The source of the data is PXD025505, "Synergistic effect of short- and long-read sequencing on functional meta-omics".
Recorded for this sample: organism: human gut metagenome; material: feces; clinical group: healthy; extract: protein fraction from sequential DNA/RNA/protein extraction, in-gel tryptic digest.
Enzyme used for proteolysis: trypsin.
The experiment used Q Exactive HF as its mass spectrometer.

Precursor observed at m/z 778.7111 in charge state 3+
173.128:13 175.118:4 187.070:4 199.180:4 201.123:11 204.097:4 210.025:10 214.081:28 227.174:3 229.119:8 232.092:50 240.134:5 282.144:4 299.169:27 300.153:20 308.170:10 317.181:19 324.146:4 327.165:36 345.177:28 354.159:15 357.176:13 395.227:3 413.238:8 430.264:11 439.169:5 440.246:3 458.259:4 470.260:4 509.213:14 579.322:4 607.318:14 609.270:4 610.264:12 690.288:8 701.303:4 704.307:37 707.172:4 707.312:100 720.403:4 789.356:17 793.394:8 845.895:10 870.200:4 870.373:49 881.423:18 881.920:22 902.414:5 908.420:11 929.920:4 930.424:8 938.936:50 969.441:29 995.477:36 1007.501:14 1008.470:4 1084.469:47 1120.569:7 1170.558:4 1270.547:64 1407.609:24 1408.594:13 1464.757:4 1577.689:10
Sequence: SGSLIDAIGLHWDVYPSSC(pam)SR
Confidence in the match: moderate, 70%
Other contenders: something else - very weak, 30%
Peaks accounted for:
173.128 13 int SL-CO
175.118 4 y1
187.070 4 int DA
199.180 4 int LI-CO
201.123 11 int SL
204.097 4 a3
210.025 10 n/a
214.081 28 b3-H2O
227.174 3 int LI
229.119 8 int ID
232.092 50 b3
240.134 5 n/a
282.144 4 n/a
299.169 27 n/a
300.153 20 int IDA
308.170 10 int GLH
317.181 19 a4
324.146 4 int HW
327.165 36 b4-H2O
345.177 28 b4
354.159 15 y6^2+
357.176 13 int DAIG
395.227 3 n/a
413.238 8 int LIDA
430.264 11 a5
439.169 5 int HWD
440.246 3 b5-H2O
458.259 4 b5
470.260 4 n/a
509.213 14 n/a
579.322 4 n/a
607.318 14 n/a
609.270 4 n/a
610.264 12 y5
690.288 8 y6-NH3
701.303 4 n/a
704.307 37 y11^2+
707.172 4 n/a
707.312 100 y6
720.403 4 n/a
789.356 17 y13^2+
793.394 8 n/a
845.895 10 y14^2+
870.200 4 n/a
870.373 49 y7
881.423 18 y15^2+
881.920 22 y15^2+ 13C
902.414 5 n/a
908.420 11 n/a
929.920 4 y16-H2O^2+
930.424 8 y16-NH3^2+
938.936 50 y16^2+
969.441 29 y8
995.477 36 y17^2+
1007.501 14 n/a
1008.470 4 n/a
1084.469 47 y9
1120.569 7 n/a
1170.558 4 n/a
1270.547 64 y10
1407.609 24 y11
1408.594 13 n/a
1464.757 4 b14
1577.689 10 n/a